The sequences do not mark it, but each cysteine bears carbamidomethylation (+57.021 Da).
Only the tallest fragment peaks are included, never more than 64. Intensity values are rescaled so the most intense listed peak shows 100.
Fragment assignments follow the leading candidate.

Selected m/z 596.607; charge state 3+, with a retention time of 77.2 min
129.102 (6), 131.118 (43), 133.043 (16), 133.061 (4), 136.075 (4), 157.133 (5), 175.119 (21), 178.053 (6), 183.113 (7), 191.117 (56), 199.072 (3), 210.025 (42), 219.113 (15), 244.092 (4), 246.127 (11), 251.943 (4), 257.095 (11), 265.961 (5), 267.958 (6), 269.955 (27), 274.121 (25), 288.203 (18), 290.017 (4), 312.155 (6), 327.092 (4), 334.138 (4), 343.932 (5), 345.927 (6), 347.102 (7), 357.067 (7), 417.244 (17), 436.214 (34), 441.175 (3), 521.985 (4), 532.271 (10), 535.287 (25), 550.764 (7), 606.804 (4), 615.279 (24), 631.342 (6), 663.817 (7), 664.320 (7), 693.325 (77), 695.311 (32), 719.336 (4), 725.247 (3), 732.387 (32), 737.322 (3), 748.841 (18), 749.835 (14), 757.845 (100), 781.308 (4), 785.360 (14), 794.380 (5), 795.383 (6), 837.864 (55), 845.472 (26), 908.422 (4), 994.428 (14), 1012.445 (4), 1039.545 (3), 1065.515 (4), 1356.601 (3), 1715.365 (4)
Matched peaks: C(cam) immonium 133.043 | y_1 175.119 | a_2 246.127 | b_2 274.121 | internal CEG 347.102 | y_4 436.214 | y_5 535.287 | y_11++ 615.279 | y_13++ 693.325 | y_6 695.311 | y_14-H2O++ 748.841 | y_14++ 757.845 | b_7 781.308 | y_7 794.380 | y_15++ 837.864 | y_8 908.422 | b_9 994.428
Suggested sequence: LCEGVEAVNVCVSSSR with a sodium ion in place of a proton (+21.982 Da) (unlocalised) - fairly high
Source protein: Keratin, type II cuticular Hb3 (KRT83, P78385); Species: Homo sapiens; Neutral mass: 1786.799 Da
Likely co-fragmented peptide: AFDQDGDGHITVDELR/3 at m/z 596.61, with b_2 219.113 | y_2 288.203 | b_3 334.138 | y_3 417.244 | y_4 532.271 | y_5 631.342 | y_6 732.387 | y_7 845.472 | y_9 1039.545

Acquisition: The sample was prepared from Homo sapiens. The study examines how the hair proteome varies between body locations (head, arm, pubic) and whether this affects detection of genetically variant peptides used for protein-based human identification. Single one-inch hairs from three individuals, four replicate hairs per body location, were analysed by bottom-up proteomics, including one replicate set prepared by protein/DNA co-extraction. Proteolysis was carried out with trypsin. Tandem mass spectra were obtained on Q Exactive by means of HCD fragmentation.